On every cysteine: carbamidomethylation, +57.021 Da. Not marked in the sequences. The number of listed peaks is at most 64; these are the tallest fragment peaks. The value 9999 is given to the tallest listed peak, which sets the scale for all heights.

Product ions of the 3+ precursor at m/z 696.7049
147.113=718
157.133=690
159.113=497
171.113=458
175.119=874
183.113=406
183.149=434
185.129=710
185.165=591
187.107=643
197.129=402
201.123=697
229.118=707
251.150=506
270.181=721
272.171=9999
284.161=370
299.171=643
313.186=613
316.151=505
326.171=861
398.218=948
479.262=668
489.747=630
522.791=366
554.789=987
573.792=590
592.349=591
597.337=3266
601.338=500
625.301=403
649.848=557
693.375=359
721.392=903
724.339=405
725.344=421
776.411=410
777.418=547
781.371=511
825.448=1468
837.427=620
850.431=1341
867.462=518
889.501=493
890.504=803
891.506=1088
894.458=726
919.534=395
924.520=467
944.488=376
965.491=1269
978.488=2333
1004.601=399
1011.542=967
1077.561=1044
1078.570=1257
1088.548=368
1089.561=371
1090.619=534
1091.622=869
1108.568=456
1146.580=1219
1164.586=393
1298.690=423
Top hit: IVHELEEQVSVEVPIDPR
Probability correct: 99%
Mods: none
Chemical formula: C92H150N24O31
Theoretical neutral mass: 2087.0899 Da
Bond coverage: 11 of 17
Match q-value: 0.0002
Protein match: K Homology domain-containing protein (PMEA_00017153, A0AAU9VSH4)
Residues: 1129-1146
Order taken from the database: I1-E4, E12-V13, P14-D16
Assigned peaks:
y1	175.119
y2	272.171
y5	597.337
y5++	299.171
y7	825.448
y8	924.520
y9	1011.542
b4	479.262
b5	592.349
b6	721.392
b7	850.431
b8	978.488
b8++	489.747
b9	1077.561
b10	1164.586
b10-H2O	1146.580
b10-H2O++	573.792
a2	185.165
internal VS-CO	159.113
internal VS	187.107
internal VP	197.129
internal VE-CO	201.123
internal VE	229.118
internal SVE	316.151
internal EVP	326.171
b9 isotope	1078.570

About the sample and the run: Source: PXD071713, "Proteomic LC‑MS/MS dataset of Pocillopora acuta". The sample analysed here came from Pocillopora acuta. Sample details: material: whole larvae (pool of 10); time: planula larva. Protease for the digest: trypsin. Peptides were fragmented with HCD and the spectra were recorded on Q Exactive HF.